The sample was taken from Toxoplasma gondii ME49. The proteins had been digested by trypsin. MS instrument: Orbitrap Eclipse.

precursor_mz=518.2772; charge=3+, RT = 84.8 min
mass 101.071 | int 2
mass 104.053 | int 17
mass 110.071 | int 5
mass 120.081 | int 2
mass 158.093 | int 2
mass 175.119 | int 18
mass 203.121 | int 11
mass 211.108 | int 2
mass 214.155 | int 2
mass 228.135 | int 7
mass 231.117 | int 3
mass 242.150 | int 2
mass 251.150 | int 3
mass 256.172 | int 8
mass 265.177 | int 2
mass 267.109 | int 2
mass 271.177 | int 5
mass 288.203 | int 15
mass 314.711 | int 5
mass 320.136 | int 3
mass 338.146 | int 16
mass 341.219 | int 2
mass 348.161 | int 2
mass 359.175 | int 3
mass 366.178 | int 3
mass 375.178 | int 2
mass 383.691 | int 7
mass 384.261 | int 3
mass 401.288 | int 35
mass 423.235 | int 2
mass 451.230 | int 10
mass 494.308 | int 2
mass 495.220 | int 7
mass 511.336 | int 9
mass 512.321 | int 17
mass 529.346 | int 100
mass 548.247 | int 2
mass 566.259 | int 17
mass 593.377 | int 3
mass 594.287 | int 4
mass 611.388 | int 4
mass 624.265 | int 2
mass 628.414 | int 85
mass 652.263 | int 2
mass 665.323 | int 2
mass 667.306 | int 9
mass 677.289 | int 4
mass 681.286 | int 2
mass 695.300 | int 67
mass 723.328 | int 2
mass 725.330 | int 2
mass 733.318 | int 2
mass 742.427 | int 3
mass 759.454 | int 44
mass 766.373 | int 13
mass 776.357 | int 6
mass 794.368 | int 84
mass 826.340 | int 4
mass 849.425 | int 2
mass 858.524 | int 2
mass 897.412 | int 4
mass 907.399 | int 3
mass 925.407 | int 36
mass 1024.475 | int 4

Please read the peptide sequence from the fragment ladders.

For the precursor at m/z 518.2772 in charge state 3+, the neutral mass is 1551.810 Da.

y series read C-terminus first; origin at water plus a proton (19.018):
y1 175.119: +156.101 = R
y2 288.203: +113.084 = L/I
y3 401.288: +113.085 = L/I
y4 529.346: +128.058 = Q
y5 628.414: +99.068 = V
y6 759.454: +131.040 = M
y7 858.524: +99.070 = V
What remains between the final y ion and the whole peptide (MH+)? 694.29 = a gap that this step does not resolve

b fragments, read from the N-terminus, starting with one proton (1.007):
b 338.146: +337.139 = a gap that this step does not resolve
b 451.230: +113.084 = L/I
b 566.259: +115.029 = D
b 695.300: +129.041 = E
b 794.368: +99.068 = V
b 925.407: +131.039 = M
b 1024.475: +99.068 = V

Result: [337.139]LDEVMVQLLR, incomplete where a mass is shown. Any L could be I.

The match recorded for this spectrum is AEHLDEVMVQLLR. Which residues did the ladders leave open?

Gap 337.139 -> AEH (337.139)
Whole peptide: calculated 1551.808 Da, measured 1551.810.

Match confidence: secure, 99%
Identified fragments: y1 175.119; y2 288.203; y3 401.288; y4 529.346; y4^2 265.177; y5 628.414; y5^2 314.711; y6 759.454; y7 858.524; b3 338.146; b4 451.230; b5 566.259; b6 695.300; b7 794.368; b8 925.407; b9 1024.475; y1-17 158.093; y2-17 271.177; y3-17 384.261; y4-18 511.336; y4-17 512.321; y5-17 611.388; y6-17 742.427; b3-18 320.136; b5-18 548.247; b6-18 677.289; b7-18 776.357; b8-18 907.399; a4 423.235; a6 667.306; a7 766.373; a8 897.412; internal VM-28 203.121; internal QL-28 214.155; internal VQ 228.135; internal VM 231.117; internal QL 242.150; internal HL 251.150; internal EH 267.109; internal VQL 341.219; internal MVQ 359.175; internal HLD 366.178; internal EHLD 495.220; imm. Q 101.071; imm. M 104.053; imm. H 110.071